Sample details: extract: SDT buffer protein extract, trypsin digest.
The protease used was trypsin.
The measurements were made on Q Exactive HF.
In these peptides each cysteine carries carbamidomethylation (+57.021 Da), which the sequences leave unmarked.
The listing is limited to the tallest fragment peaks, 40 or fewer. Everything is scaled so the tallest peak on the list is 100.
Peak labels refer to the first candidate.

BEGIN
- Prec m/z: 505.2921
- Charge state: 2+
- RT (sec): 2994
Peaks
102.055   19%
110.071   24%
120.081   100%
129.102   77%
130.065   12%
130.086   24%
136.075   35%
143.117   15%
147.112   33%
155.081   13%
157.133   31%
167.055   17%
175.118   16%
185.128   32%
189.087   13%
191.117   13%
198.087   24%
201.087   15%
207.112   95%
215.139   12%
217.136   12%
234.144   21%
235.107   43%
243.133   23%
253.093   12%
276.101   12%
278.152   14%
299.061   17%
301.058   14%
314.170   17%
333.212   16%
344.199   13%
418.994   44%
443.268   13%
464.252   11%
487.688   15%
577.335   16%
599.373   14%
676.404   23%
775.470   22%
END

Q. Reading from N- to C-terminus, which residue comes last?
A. Lysine, K.

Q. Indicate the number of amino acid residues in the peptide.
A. It contains 9 residues.

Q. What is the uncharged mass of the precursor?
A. 1008.570 Da, calculated as (m/z − 1.00728) × 2.

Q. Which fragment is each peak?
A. 147.112 is y1 +K; 234.144 is y2 +S; 333.212 is y3 +V; 464.252 is y4 +M; 577.335 is y5 +I; 676.404 is y6 +V; 775.470 is y7 +V; 235.107 is b2 +SF; 129.102 is y1-H2O; 130.086 is y1-NH3; 207.112 is a2; 344.199 is internal-VIM; 443.268 is internal-VVIM; 120.081 is imm. F

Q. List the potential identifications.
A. SFVVIMVSK
Reliability: 0.99
Close rivals: none in contention

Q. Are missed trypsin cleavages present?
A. It has none.

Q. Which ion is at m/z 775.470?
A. At m/z 775.470: y7, corresponding to the last 7 residues (VVIMVSK), charge 1+.

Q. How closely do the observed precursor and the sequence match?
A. Computed m/z 505.2912, giving +1.8 ppm error.

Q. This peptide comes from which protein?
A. UV excision repair protein RAD23 (LOC116298505, A0A6P8I2V1, Actinia tenebrosa), residues 68 to 76.